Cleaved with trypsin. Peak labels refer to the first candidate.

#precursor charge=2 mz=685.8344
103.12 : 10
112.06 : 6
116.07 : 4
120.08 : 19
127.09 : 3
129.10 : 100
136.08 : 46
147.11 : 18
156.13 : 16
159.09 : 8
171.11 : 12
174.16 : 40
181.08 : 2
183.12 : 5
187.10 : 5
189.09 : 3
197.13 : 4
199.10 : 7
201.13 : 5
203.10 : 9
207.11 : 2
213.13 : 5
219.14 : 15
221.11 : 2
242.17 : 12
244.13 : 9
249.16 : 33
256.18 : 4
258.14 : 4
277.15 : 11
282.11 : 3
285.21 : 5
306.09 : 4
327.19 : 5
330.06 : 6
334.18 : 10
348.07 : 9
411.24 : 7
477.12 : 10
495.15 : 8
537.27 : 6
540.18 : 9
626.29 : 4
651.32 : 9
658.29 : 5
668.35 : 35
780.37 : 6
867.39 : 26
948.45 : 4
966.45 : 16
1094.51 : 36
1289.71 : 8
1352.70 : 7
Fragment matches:
| m/z | ion |
|---|---|
| 537.27 | y(4) |
| 651.32 | y(5) |
| 780.37 | y(6) |
| 867.39 | y(7) |
| 966.45 | y(8) |
| 1094.51 | y(10) |
| 277.15 | b(2) |
| 334.18 | b(3) |
| 129.10 | y(1)-H2O |
| 244.13 | y(2)-H2O |
| 948.45 | y(8)-H2O |
| 249.16 | a(2) |
| 120.08 | imm F |
| 136.08 | imm Y |
Rank 1: YLGAVSENFQDK [99%]
Mods: none
Molecular formula: C61H91N15O21
Theoretical neutral mass: 1369.6514 Da
Mass error: +2.1 ppm
Explained intensity: 50%
Bond coverage: 7 of 11
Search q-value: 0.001